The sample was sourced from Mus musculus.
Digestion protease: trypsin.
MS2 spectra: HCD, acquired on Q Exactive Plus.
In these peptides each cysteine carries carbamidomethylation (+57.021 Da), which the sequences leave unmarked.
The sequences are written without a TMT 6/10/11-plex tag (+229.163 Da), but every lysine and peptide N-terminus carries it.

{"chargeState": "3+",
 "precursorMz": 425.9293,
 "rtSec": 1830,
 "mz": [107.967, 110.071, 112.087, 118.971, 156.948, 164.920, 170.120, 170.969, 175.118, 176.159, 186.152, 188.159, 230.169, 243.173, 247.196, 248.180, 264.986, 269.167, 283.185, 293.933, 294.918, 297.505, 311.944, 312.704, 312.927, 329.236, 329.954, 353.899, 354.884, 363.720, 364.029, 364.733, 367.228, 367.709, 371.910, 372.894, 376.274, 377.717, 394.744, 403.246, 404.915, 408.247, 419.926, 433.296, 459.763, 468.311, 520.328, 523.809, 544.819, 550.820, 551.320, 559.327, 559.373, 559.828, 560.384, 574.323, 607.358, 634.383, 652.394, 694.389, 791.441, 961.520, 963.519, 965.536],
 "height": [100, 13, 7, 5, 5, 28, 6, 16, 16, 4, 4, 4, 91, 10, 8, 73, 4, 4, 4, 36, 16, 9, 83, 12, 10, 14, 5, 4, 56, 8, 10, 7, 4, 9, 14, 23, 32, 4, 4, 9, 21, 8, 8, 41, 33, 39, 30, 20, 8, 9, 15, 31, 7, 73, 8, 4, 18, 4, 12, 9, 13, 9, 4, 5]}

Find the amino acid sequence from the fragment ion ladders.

Neutral precursor mass: 1274.766 Da, from m/z 425.9293 at charge 3+.

y ladder as read from the C-terminus, with water plus a proton (19.018) as the base:
y1 376.274: +357.256 = K(+229.16)
y2 433.296: +57.022 = G
y3 520.328: +87.032 = S
y4 607.358: +87.030 = S
y5 694.389: +87.031 = S
y6 791.441: +97.052 = P
MH+ - last y ion: 484.33 = a gap consistent with R + V, after taking off the terminal +229.16

Combined: <484.33>PSSSGK. These steps give only the mass of each gap.

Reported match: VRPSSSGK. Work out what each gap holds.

484.33: (+229.16)-VR, 484.332 by calculation
The whole peptide comes to 1274.771 Da, against 1274.766 measured.

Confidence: 0.99
Fragment matches: 376.274 -> y_1+ +K; 433.296 -> y_2+ +G; 520.328 -> y_3+ +S; 607.358 -> y_4+ +S; 694.389 -> y_5+ +S; 791.441 -> y_6+ +P; 329.236 -> b_1+ +V; 243.173 -> b_2++ +R; 468.311 -> b_2-NH3+; 283.185 -> b_3-NH3++; 652.394 -> b_4-NH3+; 419.926 -> p-H2O+++; 112.087 -> imm R-NH3; 230.169 -> tag ion